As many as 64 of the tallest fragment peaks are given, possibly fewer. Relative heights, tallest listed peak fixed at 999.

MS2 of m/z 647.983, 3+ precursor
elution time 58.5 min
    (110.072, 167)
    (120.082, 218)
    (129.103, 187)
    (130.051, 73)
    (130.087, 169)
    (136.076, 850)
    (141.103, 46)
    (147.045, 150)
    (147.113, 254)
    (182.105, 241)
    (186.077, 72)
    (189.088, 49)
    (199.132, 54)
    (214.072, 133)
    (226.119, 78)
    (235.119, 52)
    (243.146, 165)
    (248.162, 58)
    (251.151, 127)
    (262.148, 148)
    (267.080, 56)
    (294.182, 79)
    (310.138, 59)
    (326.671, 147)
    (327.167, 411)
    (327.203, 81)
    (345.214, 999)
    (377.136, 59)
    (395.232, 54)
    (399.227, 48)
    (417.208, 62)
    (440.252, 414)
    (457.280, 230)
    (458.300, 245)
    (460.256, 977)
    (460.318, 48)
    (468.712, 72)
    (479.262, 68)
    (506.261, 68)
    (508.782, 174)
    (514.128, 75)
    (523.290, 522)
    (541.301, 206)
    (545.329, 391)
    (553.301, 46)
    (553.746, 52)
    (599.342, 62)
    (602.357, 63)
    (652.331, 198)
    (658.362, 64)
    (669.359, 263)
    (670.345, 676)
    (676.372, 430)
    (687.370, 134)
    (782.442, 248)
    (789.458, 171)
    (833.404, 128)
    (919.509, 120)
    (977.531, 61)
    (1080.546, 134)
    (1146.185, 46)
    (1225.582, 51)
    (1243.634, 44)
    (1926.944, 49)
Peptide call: [+42.0106]-QGTLTEYC[+57.0215]GTLMSLPTK
Match probability: 90%
Chemical formula: C83H136N20O29S2
Calculated monoisotopic mass: 1940.9224 Da
Matched intensity: 34%
Source protein: Putative neutrophil cytosol factor 1B (NCF1B, A6NI72)
Location: 92-108
Observed mass: 1940.927 Da
Residues the ladder does not order: Q1-T10
Ion assignments: 345.214 -> y3; 136.076 -> Imm-Y; 676.372 -> y6; 545.329 -> y5; 147.113 -> y1; 458.300 -> y4; 129.103 -> y1-H2O; 789.458 -> y7; 130.087 -> y1-NH3; 327.203 -> y3-H2O; 658.362 -> y6-H2O; 248.162 -> y2; 395.232 -> y7(2+); 399.227 -> internal SLPT

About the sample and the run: In terms of species, the sample is from Homo sapiens. Fragment ions were generated by HCD.